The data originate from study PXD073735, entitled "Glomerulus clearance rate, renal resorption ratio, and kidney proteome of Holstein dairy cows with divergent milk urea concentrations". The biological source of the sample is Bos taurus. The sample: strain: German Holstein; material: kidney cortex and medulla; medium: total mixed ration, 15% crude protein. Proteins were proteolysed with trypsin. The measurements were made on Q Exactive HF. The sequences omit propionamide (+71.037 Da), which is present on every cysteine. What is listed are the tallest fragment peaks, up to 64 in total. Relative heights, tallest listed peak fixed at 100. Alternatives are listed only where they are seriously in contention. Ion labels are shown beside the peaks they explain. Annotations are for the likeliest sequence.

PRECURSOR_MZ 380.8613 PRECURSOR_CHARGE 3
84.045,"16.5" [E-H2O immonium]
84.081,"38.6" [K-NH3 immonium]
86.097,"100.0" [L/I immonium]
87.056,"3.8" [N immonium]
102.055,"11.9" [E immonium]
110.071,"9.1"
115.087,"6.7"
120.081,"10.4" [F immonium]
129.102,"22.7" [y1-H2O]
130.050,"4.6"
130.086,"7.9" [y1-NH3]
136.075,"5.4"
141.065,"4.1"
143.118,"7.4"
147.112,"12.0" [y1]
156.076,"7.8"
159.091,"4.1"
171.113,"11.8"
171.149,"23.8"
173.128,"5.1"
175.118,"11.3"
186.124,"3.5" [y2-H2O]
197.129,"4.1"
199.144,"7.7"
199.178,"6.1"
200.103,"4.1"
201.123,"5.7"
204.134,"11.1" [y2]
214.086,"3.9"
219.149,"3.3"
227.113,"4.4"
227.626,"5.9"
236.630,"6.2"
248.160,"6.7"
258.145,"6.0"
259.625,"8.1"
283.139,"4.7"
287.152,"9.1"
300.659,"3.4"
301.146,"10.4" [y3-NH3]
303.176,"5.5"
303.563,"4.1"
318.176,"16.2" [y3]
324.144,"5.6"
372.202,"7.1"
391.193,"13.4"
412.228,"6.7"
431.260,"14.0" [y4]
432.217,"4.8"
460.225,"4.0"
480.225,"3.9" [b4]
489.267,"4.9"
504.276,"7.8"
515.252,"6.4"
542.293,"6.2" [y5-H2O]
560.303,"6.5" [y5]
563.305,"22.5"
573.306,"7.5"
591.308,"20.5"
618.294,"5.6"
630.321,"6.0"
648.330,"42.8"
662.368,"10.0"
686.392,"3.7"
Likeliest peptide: KFM(ox)GTELNGK (0.99)
Modified residues: oxidation on M3
Explained intensity: 44%